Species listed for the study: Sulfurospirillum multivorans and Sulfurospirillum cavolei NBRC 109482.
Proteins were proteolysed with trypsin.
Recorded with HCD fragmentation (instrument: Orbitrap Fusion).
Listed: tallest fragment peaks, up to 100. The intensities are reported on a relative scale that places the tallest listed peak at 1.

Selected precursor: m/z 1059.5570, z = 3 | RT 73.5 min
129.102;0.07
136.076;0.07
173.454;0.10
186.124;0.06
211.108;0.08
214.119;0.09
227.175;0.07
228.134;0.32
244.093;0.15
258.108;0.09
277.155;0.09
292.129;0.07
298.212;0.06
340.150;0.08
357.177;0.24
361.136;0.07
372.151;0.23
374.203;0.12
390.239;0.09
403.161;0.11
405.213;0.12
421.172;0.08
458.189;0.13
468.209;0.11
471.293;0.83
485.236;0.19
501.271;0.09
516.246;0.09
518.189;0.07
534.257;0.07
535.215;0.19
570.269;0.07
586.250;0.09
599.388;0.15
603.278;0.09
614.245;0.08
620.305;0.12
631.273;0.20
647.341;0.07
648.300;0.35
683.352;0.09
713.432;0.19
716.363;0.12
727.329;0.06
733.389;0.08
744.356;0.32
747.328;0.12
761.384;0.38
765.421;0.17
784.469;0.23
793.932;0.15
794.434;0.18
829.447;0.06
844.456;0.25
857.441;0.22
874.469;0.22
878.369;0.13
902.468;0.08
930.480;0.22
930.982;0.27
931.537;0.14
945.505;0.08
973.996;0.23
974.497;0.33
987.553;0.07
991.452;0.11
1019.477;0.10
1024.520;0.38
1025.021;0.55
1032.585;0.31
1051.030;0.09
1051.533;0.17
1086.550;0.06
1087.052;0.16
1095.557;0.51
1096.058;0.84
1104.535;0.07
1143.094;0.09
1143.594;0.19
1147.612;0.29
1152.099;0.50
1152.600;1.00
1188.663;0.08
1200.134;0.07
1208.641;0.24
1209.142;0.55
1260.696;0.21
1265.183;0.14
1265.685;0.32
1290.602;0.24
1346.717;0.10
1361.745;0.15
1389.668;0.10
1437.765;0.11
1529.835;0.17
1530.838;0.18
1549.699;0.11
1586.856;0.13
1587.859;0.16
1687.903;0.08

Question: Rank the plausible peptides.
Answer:
1. LNEQYLILAATSGDTGPATLDTFANKPNIK	0.99

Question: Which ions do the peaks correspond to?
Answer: 471.293: y4, 599.388: y5, 713.432: y6, 784.469: y7, 931.537: y8, 1032.585: y9, 1147.612: y10, 1260.696: y11, 1361.745: y12, 1529.835: y14, 765.421: y14^2, 1586.856: y15, 793.932: y15^2, 1687.903: y16, 844.456: y16^2, 930.480: y18^2, 973.996: y19^2, 1024.520: y20^2, 1095.557: y22^2, 1152.099: y23^2, 1208.641: y24^2, 1265.183: y25^2, 1346.717: y26^2, 228.134: b2, 357.177: b3, 485.236: b4, 648.300: b5, 761.384: b6, 874.469: b7, 987.553: b8, 129.102: y1-18, 1051.030: y21-18^2, 1051.533: y21-17^2, 1086.550: y22-18^2, 1087.052: y22-17^2, 1143.094: y23-18^2, 1143.594: y23-17^2, 1200.134: y24-17^2, 211.108: b2-17, 340.150: b3-17, 468.209: b4-17, 631.273: b5-17, 744.356: b6-17, 857.441: b7-17, 620.305: a5, 733.389: a6, 227.175: int(LI), 244.093: int(NE), 258.108: int(EQ), 277.155: int(YL), 292.129: int(QY), 298.212: int(ILA), 361.136: int(TSGD), 372.151: int(NEQ), 390.239: int(YLI), 403.161: int(EQY-18), 405.213: int(QYL), 421.172: int(EQY), 534.257: int(EQYL), 535.215: int(NEQY), 136.076: imm(Y), 794.434: y15^2+i, 930.982: y18^2+i, 974.497: y19^2+i, 1025.021: y20^2+i, 1096.058: y22^2+i, 1152.600: y23^2+i, 1209.142: y24^2+i, 1265.685: y25^2+i, 1530.838: y14+i, 1587.859: y15+i

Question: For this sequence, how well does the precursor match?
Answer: From the calculated m/z, 1059.5540, an error of +2.9 ppm follows.

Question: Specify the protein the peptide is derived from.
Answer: Threonine synthase (thrC, A0AA86DYG7, Sulfurospirillum multivorans), residues 132 to 161.

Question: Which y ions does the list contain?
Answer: y4, y5, y6, y7, y8, y9, y10, y11, y12, y14, y15, y16, y18, y19, y20, y22, y23, y24, y25 and y26.